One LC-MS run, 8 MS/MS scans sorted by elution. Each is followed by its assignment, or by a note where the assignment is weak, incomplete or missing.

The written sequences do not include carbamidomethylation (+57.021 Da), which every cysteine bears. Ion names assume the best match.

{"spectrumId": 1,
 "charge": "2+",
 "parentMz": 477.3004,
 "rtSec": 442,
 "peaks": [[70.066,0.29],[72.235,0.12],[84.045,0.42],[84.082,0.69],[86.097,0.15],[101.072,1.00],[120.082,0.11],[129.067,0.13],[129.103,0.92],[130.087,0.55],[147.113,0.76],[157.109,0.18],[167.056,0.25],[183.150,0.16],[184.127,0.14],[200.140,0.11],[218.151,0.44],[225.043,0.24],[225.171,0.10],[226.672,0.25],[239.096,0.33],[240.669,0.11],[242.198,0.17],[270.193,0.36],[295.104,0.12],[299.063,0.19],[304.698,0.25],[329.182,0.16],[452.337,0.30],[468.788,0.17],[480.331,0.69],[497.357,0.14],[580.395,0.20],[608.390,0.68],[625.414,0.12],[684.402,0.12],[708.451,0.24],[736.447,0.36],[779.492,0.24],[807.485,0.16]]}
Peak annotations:
147.113 y1 +K
218.151 y2 +A
684.402 y6
270.193 b2 +RI
480.331 b4 +PI
240.669 b4^2
608.390 b5 +Q
304.698 b5^2
736.447 b6 +Q
807.485 b7 +A
129.103 y1-18
130.087 y1-17
200.140 y2-18
329.182 y3-17
242.198 a2
452.337 a4
580.395 a5
708.451 a6
779.492 a7
468.788 prec-17^2
70.066 Imm-P
84.045 Imm-Q-17
84.082 Imm-K-17
86.097 Imm-L/I
101.072 Imm-Q
Best match: RIPIQQAK (0.99)
Formula: C42H76N14O11 | Intensity explained: 79% | Bonds covered: 5 of 7 | Organism: Kuenenia stuttgartiensis | Precursor neutral mass: 952.586 Da

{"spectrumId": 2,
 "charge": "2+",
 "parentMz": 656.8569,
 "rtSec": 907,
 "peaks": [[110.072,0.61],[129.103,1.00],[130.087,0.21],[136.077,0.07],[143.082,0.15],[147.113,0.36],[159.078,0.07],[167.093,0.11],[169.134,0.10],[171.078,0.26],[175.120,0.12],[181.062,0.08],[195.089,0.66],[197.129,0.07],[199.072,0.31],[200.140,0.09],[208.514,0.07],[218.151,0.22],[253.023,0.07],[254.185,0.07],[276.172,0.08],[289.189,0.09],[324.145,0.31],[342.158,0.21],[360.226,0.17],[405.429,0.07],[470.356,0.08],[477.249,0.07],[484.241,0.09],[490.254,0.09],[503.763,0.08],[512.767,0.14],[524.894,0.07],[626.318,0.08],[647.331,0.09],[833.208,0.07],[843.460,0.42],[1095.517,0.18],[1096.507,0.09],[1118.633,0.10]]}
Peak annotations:
147.113 y1 +K
218.151 y2 +A
289.189 y3 +A
360.226 y4 +A
843.460 y9
1118.633 y11 +FK
195.089 b2 +HG
342.158 b3 +F
477.249 b9^2
512.767 b10^2 +A
129.103 y1-18
130.087 y1-17
200.140 y2-18
324.145 b3-18
503.763 b10-18^2
167.093 a2
143.082 int. AA
159.078 int. SA
169.134 int. PV-28
197.129 int. PV
276.172 int. FK
484.241 int. PVSAE
110.072 Imm-H
Best match: HGFKPVSAEAAAK (0.99)
Formula: C59H93N17O17 | Intensity explained: 74% | Bonds covered: 7 of 12 | Organism: Kuenenia stuttgartiensis | Precursor neutral mass: 1311.699 Da

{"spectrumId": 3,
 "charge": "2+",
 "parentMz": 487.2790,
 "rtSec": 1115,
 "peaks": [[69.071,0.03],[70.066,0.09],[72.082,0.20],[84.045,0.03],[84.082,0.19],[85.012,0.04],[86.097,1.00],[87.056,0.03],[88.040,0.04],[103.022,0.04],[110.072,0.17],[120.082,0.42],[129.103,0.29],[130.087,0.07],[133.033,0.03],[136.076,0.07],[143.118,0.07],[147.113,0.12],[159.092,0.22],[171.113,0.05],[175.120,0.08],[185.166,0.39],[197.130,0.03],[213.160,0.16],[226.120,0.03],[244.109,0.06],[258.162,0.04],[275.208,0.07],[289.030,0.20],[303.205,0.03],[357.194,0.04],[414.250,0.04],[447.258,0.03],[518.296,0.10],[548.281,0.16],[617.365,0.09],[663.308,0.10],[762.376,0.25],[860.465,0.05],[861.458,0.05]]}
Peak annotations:
147.113 y1 +K
275.208 y2 +K
447.258 y4 +GD
518.296 y5 +A
617.365 y6 +V
860.465 y8 +GW
171.113 b2 +IG
357.194 b3 +W
129.103 y1-18
130.087 y1-17
143.118 a2
244.109 int. GW
72.082 Imm-V
84.082 Imm-K-17
86.097 Imm-L/I
88.040 Imm-D
159.092 Imm-W
Best match: IGWVAGDKK (0.99)
Formula: C45H72N12O12 | Intensity explained: 51% | Bonds covered: 7 of 8 | Organism: Kuenenia stuttgartiensis | Precursor neutral mass: 972.543 Da

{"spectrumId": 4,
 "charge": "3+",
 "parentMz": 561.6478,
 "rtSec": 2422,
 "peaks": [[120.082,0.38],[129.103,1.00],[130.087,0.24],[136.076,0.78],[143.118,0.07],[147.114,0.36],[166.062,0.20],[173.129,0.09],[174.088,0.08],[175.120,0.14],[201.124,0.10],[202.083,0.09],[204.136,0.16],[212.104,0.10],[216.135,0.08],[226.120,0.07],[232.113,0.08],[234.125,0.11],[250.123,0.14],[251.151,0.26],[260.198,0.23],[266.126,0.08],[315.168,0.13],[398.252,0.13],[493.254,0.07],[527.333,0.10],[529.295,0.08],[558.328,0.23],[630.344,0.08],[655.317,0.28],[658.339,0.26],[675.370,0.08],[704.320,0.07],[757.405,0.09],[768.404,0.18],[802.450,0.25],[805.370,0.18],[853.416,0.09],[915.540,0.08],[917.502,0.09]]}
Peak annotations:
147.114 y1 +K
655.317 y6
768.404 y7 +I
558.328 b6
802.450 b8 +PF
915.540 b9 +I
129.103 y1-18
130.087 y1-17
120.082 Imm-F
Best match: KGTSIAPFIIGGHQEK (0.90)
Formula: C76H123N21O22 | Intensity explained: 41% | Bonds covered: 5 of 15 | Organism: Kuenenia stuttgartiensis | Precursor neutral mass: 1681.922 Da

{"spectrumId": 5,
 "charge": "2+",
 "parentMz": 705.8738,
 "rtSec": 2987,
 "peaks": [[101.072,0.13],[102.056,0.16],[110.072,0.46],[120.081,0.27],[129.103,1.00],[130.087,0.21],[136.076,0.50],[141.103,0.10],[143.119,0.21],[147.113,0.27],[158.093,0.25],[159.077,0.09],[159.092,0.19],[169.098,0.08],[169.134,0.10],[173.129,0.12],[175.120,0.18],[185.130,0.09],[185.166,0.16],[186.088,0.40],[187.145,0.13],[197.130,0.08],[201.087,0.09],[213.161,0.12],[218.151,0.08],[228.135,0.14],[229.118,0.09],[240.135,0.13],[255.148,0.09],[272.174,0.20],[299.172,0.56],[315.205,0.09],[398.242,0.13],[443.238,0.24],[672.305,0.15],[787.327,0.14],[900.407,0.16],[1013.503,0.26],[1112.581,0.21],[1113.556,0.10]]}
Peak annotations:
175.120 y1 +R
272.174 y2 +P
443.238 y4 +GN
672.305 y6 +ND
787.327 y7 +D
1013.503 y9 +II
1112.581 y10 +V
186.088 b2 +NA
299.172 b3 +I
398.242 b4 +V
255.148 y2-17
158.093 a2
Best match: NAIVIIDNDGNPR (0.99)
Formula: C59H99N19O21 | Intensity explained: 34% | Bonds covered: 8 of 12 | Organism: Kuenenia stuttgartiensis | Precursor neutral mass: 1409.733 Da

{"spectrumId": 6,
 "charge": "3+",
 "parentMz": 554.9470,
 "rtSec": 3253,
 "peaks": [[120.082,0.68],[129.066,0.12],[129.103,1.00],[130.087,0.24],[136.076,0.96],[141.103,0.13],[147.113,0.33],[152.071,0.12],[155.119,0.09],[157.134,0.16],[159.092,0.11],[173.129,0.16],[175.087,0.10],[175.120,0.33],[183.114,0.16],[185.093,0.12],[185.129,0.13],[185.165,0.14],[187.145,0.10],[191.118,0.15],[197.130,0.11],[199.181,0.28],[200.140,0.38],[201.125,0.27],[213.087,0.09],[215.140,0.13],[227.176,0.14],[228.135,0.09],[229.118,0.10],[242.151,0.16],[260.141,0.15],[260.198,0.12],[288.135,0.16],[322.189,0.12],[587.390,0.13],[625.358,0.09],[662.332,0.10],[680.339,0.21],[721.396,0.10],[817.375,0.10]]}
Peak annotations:
175.120 y1 +R
322.189 y2 +F
680.339 y6
662.332 y6-18
120.082 Imm-F
136.076 Imm-Y
Best match: KSSGYPSYIGTAEFR (0.60)
Precursor neutral mass: 1661.819 Da

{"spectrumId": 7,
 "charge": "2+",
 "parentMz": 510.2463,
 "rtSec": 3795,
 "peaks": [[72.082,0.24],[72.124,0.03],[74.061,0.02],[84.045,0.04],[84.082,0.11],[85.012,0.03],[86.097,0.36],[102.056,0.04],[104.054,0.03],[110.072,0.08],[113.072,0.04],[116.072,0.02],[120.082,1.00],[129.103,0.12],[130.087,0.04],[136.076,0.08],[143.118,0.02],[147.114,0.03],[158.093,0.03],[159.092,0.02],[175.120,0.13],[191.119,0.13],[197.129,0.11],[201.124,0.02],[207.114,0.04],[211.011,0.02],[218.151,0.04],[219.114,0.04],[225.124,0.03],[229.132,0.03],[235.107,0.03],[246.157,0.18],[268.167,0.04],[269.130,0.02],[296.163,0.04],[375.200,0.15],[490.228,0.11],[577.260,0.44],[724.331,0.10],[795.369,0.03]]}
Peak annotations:
175.120 y1 +R
246.157 y2 +A
375.200 y3 +E
490.228 y4 +D
577.260 y5 +S
724.331 y6 +F
795.369 y7 +A
225.124 b2 +(pyro)-QL
296.163 b3 +A
158.093 y1-17
229.132 y2-17
207.114 b2-18
84.045 a1
197.129 a2
268.167 a3
191.119 int. AF-28
219.114 int. AF
235.107 int. FS
86.097 Imm-L/I
102.056 Imm-E
120.082 Imm-F
Best match: (pyro)-QLAFSDEAR (0.99)
Formula: C44H66N12O16 | Intensity explained: 75% | Bonds covered: 7 of 8 | Precursor neutral mass: 1018.478 Da

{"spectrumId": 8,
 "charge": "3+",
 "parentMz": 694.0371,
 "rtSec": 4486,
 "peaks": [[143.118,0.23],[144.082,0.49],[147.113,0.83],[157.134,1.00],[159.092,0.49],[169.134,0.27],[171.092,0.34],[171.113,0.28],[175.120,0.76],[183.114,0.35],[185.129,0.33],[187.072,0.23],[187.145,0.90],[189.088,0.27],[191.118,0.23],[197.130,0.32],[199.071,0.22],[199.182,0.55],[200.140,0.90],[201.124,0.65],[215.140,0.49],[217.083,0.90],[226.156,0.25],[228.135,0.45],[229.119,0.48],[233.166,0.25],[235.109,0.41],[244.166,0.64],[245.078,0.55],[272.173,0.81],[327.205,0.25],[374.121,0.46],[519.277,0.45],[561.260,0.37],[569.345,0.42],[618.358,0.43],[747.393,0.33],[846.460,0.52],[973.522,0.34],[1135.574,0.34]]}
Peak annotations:
147.113 y1 +K
519.277 y5
618.358 y6 +V
747.393 y7 +E
846.460 y8 +V
228.135 b2 +NL
327.205 b3 +V
1135.574 b11
200.140 a2
Best match: NLVLGHESVGEVVEVGSEVK (0.90)
Formula: C90H150N24O32 | Intensity explained: 24% | Bonds covered: 8 of 19 | Organism: Kuenenia stuttgartiensis | Precursor neutral mass: 2079.089 Da

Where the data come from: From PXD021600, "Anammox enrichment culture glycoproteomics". Species listed for the study: Candidatus Kuenenia stuttgartensis and Candidatus Brocadia sapporoensis. Recorded for this sample: material: enrichment culture biomass. The peptides result from digestion with trypsin. Spectra were acquired by HCD fragmentation; the instrument was Q Exactive.